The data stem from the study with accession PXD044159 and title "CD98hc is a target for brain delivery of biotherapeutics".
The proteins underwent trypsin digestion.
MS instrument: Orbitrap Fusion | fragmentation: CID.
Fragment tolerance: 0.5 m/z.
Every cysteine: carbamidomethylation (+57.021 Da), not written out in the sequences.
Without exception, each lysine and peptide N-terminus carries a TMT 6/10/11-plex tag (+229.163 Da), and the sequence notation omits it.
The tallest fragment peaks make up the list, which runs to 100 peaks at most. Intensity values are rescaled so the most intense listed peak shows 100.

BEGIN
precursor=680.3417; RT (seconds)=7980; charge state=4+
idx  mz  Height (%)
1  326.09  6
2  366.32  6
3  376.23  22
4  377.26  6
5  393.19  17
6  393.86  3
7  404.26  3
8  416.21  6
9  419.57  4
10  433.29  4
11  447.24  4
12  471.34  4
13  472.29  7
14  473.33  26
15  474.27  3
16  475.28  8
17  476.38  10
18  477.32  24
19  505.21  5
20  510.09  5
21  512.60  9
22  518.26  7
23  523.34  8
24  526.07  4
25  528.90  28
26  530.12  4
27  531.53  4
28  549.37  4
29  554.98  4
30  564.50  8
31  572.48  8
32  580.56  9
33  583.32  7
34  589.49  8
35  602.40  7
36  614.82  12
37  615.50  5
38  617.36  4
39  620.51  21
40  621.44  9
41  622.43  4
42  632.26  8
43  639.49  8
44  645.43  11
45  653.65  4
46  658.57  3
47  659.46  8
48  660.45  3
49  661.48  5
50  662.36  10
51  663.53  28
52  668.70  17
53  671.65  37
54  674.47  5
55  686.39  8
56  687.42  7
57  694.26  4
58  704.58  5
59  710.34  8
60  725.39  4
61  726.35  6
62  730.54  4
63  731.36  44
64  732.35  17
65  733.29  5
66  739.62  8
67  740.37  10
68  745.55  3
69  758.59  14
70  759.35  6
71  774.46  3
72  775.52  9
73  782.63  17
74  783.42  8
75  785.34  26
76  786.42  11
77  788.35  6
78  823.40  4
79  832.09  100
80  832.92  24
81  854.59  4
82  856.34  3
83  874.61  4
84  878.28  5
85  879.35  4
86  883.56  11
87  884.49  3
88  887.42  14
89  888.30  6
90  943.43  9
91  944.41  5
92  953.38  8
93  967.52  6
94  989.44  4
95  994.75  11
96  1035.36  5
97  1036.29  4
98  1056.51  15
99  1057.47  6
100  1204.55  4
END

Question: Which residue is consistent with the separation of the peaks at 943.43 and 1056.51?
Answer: The step is 113.08; leucine or isoleucine (L/I) has residue mass 113.08 and matches it.

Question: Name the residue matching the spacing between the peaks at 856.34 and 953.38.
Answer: gap=97.04; residue=proline (P); residue mass=97.05

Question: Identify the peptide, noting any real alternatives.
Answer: AAEMVPDLPSPPMEAPAPASNPSGR (0.99)

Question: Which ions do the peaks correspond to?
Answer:
393.19 → y8(2+)
416.21 → y4
473.33 → a3
477.32 → y10(2+)
617.36 → y6
632.26 → b4
731.36 → b5
732.35 → b5+i
785.34 → y8
786.42 → y8+i
832.09 → y17(2+)
856.34 → y9
883.56 → b15(2+)
943.43 → b7
944.41 → b7+i
953.38 → y10
994.75 → y20(2+)
1056.51 → b8
1057.47 → b8+i

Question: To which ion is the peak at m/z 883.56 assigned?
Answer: Assignment for m/z 883.56: b15(2+), i.e. the first 15 residues (AAEMVPDLPSPPMEA), charge 2+.

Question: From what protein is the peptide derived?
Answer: TOM1-like protein 2 (TOM1L2, Q6ZVM7), residues 470 to 494.

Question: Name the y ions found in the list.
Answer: y4, y6, y8, y9, y10, y17 and y20.

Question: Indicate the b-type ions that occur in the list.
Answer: b4, b5, b7, b8 and b15.